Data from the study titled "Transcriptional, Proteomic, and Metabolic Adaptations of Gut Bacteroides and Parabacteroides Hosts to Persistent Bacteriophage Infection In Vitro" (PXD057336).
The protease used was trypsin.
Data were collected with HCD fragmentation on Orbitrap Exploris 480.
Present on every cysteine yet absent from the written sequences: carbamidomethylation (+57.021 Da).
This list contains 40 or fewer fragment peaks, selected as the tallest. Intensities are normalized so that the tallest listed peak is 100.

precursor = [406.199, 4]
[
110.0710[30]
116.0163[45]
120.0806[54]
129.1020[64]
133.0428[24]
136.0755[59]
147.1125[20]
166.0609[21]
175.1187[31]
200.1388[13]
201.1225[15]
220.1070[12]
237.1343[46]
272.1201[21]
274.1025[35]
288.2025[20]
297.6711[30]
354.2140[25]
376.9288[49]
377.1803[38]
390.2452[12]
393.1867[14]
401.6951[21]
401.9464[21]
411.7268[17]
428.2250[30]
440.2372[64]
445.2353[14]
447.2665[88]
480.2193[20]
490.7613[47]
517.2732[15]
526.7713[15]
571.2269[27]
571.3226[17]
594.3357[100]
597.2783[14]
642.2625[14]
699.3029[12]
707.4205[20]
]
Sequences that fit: {"VHSSCATGDIFGSKR": "99%"}
Modifications: only the fixed ones; Elemental formula: C67H108N22O23S; Calculated mass: 1620.7678 Da; Source protein: Riboflavin biosynthesis protein RibBA (ribBA, A0A6N2X9U1); Location: 256-270; Organism: Bacteroides intestinalis; Residues the ladder does not order: V1-H2, S3-C5, S13-K14
Annotated peaks:
[
110.0710[30] (Imm-H)
116.0163[45] (unknown)
120.0806[54] (Imm-F)
129.1020[64] (unknown)
133.0428[24] (Imm-C(cam))
136.0755[59] (unknown)
147.1125[20] (unknown)
166.0609[21] (unknown)
175.1187[31] (y1)
200.1388[13] (unknown)
201.1225[15] (unknown)
220.1070[12] (unknown)
237.1343[46] (b2)
272.1201[21] (unknown)
274.1025[35] (internal-TGD)
288.2025[20] (unknown)
297.6711[30] (y5(2+))
354.2140[25] (y6(2+))
376.9288[49] (unknown)
377.1803[38] (unknown)
390.2452[12] (y3)
393.1867[14] (b4-H2O)
401.6951[21] (precursor-H2O(4+))
401.9464[21] (precursor-NH3(4+))
411.7268[17] (y7(2+))
428.2250[30] (unknown)
440.2372[64] (y8(2+))
445.2353[14] (unknown)
447.2665[88] (y4)
480.2193[20] (unknown)
490.7613[47] (y9(2+))
517.2732[15] (y10-H2O(2+))
526.7713[15] (unknown)
571.2269[27] (b5)
571.3226[17] (unknown)
594.3357[100] (y5)
597.2783[14] (unknown)
642.2625[14] (b6)
699.3029[12] (unknown)
707.4205[20] (y6)
]